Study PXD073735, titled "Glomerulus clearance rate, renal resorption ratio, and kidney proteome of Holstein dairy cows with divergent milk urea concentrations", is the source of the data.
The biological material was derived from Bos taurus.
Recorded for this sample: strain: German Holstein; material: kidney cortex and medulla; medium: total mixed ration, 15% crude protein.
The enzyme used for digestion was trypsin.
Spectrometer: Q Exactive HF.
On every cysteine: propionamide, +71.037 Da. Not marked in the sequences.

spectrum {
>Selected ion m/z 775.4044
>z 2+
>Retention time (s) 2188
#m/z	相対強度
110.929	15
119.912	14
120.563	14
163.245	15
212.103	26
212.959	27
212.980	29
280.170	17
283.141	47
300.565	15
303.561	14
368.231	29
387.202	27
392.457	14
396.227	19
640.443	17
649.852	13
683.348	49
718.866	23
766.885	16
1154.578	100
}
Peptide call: LPNAPSSSLPAQPDR
Match confidence: 90%
Modifications: none
Chemical formula: C66H108N20O23
Mass error: +3.0 ppm
Intensity explained: 59%
Backbone bonds with an ion: 4 of 14
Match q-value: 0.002
Precursor neutral mass: 1548.794 Da
Identified fragments: 212.103 -> int PN | 283.141 -> int PNA | 368.231 -> a4 | 387.202 -> y3 | 396.227 -> b4 | 683.348 -> y6 | 718.866 -> y14++ | 1154.578 -> y11